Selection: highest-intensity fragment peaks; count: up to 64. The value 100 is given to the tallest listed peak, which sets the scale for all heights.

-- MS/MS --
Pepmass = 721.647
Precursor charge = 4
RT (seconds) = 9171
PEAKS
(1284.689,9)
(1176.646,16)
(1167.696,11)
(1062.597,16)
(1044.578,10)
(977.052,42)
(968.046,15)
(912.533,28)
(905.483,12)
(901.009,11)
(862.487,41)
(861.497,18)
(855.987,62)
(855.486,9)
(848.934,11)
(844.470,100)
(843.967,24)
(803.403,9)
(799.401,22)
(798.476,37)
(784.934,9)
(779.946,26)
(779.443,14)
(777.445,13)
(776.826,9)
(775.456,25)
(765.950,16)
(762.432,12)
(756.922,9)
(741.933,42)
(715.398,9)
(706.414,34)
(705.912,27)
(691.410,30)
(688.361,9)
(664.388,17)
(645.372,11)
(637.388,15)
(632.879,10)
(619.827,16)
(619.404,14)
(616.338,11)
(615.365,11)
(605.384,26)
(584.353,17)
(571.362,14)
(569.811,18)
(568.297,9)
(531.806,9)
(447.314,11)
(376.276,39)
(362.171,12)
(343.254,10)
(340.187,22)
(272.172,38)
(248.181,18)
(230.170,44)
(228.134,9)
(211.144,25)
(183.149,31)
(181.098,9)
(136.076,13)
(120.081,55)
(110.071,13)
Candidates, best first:
1) (+229.16)-LLDFGSLSNLQVTQPTVGM(+15.99)NFK(+229.16), probable
PTMs: a TMT 6/10/11-plex tag on the N-terminus, oxidation on M19 and a TMT 6/10/11-plex tag on K22
Explained intensity: 30%
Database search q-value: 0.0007
From protein: Small ribosomal subunit protein eS17 (RPS17, P63275)
Location: 108-129
Fragment ions: imm. F 120.081, tag ion 230.170, b1 343.254, y1 376.276, y8²⁺ 569.811, b3 571.362, y3 637.388, b5 775.456, y5-CH4SO 777.445, b6-H2O 844.470, b6 862.487, b8 1062.597, b9 1176.646

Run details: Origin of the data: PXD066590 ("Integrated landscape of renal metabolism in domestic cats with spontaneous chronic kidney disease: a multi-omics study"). Taxonomy: Felis catus. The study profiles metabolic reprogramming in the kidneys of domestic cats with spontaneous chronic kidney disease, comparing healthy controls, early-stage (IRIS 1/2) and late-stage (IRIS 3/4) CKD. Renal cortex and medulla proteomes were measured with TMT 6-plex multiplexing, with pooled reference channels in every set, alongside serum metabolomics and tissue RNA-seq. Sample conditions: material: kidney medulla. Digestion of the proteins employed trypsin. The mass spectrometer used for acquisition was Orbitrap Fusion Lumos.